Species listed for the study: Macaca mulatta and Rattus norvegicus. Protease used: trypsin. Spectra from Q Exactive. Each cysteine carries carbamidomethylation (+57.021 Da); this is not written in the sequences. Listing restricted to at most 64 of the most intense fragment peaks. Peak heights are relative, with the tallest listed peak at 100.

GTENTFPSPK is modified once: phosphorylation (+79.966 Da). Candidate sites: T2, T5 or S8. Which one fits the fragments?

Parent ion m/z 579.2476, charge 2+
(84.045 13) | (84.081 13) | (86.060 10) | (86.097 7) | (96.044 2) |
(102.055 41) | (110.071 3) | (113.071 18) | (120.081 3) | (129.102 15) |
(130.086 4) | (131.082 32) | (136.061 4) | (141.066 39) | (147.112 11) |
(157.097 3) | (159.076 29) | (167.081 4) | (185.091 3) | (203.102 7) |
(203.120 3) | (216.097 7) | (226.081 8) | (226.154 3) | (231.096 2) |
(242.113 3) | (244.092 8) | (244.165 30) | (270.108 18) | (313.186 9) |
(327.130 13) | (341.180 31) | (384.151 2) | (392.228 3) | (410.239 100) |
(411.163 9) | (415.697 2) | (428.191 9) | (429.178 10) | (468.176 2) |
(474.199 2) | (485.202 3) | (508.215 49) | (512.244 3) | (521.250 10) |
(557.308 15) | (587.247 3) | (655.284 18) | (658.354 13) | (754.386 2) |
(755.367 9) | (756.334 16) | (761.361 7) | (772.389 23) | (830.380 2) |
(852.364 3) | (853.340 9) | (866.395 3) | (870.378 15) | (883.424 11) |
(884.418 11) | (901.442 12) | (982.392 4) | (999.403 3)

It is S8, and not T5, that fits y3 at 411.163, y4 at 508.215 and y5 at 655.284. Ion(s) b2 at 159.076, y4 at 508.215 and y5 at 655.284: match for S8, no match for T2. It sits on S8: GTENTFPS[+79.9663]PK.

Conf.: confident
Assigned peaks:
  84.045 E-H2O immonium
  84.081 K-NH3 immonium
  102.055 E immonium
  120.081 F immonium
  129.102 y1-H2O
  130.086 y1-NH3
  131.082 a2
  141.066 b2-H2O
  147.112 y1
  159.076 b2
  203.102 internal TE-CO
  216.097 internal NT
  226.081 internal EN-H2O
  226.154 y2-H2O
  231.096 internal TE
  244.092 internal EN
  244.165 y2
  270.108 b3-H2O
  313.186 y3-H3PO4
  384.151 b4-H2O
  410.239 y4-H3PO4
  411.163 y3
  485.202 b5-H2O
  508.215 y4
  557.308 y5-H3PO4
  655.284 y5
  658.354 y6-H3PO4
  756.334 y6
  852.364 y7-H2O
  853.340 y7-NH3
  870.378 y7
  901.442 y8-H3PO4
  982.392 y8-NH3